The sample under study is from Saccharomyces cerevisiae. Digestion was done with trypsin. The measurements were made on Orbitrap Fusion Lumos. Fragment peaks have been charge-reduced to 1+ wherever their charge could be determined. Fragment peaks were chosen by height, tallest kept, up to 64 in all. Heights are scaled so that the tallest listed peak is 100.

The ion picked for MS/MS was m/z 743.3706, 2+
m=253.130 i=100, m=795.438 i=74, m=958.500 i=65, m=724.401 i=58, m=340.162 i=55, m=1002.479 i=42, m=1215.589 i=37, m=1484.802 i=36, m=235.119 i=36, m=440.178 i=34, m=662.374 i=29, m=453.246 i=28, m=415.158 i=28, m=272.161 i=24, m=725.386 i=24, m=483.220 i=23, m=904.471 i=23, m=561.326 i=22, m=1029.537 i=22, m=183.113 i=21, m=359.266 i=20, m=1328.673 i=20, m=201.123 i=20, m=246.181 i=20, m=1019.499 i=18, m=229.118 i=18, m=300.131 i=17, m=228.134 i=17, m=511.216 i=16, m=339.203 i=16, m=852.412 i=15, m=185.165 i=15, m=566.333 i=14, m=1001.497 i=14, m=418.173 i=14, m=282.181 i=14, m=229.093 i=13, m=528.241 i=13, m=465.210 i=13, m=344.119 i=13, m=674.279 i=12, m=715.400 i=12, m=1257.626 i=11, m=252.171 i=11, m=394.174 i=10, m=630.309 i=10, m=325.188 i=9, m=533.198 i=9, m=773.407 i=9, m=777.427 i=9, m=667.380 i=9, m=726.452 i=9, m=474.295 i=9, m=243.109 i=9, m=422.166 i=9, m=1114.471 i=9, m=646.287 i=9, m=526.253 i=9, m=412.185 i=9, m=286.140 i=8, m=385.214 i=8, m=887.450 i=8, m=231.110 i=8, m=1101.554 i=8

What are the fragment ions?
{"253.130": "y(2) +PH", "340.162": "y(3) +S", "453.246": "y(4) +I", "566.333": "y(5) +I", "667.380": "y(6) +T", "724.401": "y(7) +G", "795.438": "y(8) +A", "958.500": "y(9) +Y", "1029.537": "y(10) +A", "1257.626": "y(13) +GGN", "229.118": "b(2) +LD", "286.140": "b(3) +G", "528.241": "b(6) +GNA", "235.119": "y(2)-18", "777.427": "y(8)-18", "440.178": "b(5)-17", "511.216": "b(6)-17", "674.279": "b(7)-17", "201.123": "a(2)", "229.093": "internal GGN", "243.109": "internal GNA", "272.161": "internal GTI", "300.131": "internal GGNA", "344.119": "internal DGGN"}

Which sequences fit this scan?
LDGGNAYAGTIISPH (near certain, 99%)